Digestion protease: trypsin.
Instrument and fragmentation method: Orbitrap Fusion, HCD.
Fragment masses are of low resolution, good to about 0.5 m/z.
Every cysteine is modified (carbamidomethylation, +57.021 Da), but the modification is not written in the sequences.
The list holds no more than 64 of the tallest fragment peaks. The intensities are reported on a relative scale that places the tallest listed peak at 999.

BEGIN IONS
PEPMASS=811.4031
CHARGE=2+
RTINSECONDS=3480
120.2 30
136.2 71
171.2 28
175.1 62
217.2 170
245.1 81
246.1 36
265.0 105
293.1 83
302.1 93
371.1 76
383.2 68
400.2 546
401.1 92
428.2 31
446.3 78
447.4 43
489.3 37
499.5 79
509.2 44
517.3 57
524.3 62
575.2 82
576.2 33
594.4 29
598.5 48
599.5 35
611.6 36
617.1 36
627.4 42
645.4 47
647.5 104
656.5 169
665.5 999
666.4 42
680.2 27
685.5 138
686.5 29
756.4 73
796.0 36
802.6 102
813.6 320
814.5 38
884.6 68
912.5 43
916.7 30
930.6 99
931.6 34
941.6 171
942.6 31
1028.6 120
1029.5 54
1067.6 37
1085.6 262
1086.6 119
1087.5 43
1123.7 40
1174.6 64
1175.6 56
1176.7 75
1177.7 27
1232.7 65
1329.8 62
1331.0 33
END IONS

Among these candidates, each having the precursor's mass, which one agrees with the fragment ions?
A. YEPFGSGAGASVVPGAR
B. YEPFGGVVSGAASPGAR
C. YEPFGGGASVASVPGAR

The peptide is YEPFGSGAGASVVPGAR (A). Matched b and y ion counts: 19 for A, 12 for B and 14 for C.

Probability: 99%
Peak assignments:
* 120.2 = imm. F
* 175.1 = y1
* 265.0 = a2
* 293.1 = b2
* 383.2 = y4-17
* 400.2 = y4
* 401.1 = y4 M+1
* 499.5 = y5
* 509.2 = a4
* 594.4 = b5
* 598.5 = y6
* 656.5 = y15-18^2
* 665.5 = y15^2
* 685.5 = y7
* 686.5 = y7 M+1
* 756.4 = y8
* 802.6 = prec-18^2
* 813.6 = y9
* 814.5 = y9 M+1
* 884.6 = y10
* 941.6 = y11
* 942.6 = y11 M+1
* 1028.6 = y12
* 1029.5 = y12 M+1
* 1067.6 = y13-18
* 1085.6 = y13
* 1086.6 = y13 M+1
* 1123.7 = b12
* 1232.7 = y14
* 1329.8 = y15
* 1331.0 = y15 M+1